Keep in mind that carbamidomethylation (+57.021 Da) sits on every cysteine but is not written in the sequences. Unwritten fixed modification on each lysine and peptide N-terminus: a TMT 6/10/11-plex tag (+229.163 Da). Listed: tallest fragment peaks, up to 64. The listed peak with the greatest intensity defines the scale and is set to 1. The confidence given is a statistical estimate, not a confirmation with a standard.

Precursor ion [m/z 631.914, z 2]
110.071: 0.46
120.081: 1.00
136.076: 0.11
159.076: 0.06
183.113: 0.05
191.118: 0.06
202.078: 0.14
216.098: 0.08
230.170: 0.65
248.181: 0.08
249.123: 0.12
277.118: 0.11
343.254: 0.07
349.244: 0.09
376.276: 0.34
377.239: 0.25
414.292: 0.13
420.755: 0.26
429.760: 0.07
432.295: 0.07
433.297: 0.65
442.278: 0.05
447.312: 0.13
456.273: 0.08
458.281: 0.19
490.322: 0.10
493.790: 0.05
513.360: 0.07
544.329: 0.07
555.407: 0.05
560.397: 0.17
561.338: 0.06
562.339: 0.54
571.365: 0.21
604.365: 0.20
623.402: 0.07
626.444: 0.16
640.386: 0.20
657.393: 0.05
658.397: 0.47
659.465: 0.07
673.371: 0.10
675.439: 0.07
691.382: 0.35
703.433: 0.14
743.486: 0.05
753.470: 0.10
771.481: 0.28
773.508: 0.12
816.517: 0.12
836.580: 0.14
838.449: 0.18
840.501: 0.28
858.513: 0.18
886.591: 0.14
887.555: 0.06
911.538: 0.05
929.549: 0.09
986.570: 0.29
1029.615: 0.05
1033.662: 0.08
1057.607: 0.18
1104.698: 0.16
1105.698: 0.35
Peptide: FLNVLAK, 0.99
Theoretical neutral mass: 1261.8164 Da
Intensity explained: 33%
Observed mass: 1261.813 Da
Annotation: 120.081 imm F, 230.170 intact tag, 349.244 a1, 376.276 y1, 377.239 b1, 447.312 y2, 490.322 b2, 560.397 y3, 604.365 b3, 623.402 p-NH3^2, 659.465 y4, 675.439 a4, 703.433 b4, 773.508 y5, 816.517 b5, 886.591 y6, 887.555 b6

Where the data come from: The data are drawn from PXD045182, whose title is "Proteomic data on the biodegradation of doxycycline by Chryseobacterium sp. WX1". The sample was prepared from Chryseobacterium sp. P567. Experimental condition: strain: WX1; material: cells; time: 24 h; medium: doxycycline degradation medium. Protein cleavage by trypsin. Fragment spectra were generated by HCD and measured on Orbitrap Exploris 480.